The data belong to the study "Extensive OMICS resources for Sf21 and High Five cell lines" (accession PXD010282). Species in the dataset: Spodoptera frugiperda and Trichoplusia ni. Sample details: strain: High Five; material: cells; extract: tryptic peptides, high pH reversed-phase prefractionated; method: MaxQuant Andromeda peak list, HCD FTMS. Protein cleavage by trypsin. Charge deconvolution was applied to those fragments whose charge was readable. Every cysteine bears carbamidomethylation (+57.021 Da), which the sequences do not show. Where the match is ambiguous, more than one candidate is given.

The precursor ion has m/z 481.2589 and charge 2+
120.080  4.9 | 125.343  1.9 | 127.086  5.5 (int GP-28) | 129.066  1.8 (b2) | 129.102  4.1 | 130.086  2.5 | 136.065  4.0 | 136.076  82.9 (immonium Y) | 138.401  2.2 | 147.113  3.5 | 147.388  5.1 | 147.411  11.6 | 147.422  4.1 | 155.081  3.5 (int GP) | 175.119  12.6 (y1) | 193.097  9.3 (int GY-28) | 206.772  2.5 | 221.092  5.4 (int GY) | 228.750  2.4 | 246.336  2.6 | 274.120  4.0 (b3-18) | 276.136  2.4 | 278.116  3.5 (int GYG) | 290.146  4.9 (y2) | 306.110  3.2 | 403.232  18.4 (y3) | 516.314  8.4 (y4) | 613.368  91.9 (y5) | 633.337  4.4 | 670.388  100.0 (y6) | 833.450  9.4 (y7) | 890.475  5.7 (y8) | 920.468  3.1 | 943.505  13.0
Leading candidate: AGYGPLIDR
Confidence: 0.99
Elemental formula: C43H68N12O13
Mass error: +0.4 ppm
From protein: ATP-dependent RNA helicase (LOC113502953, A0A7E5WII5)
Location: 376-384
Measured neutral mass: 960.503 Da
Order not shown by the fragments: none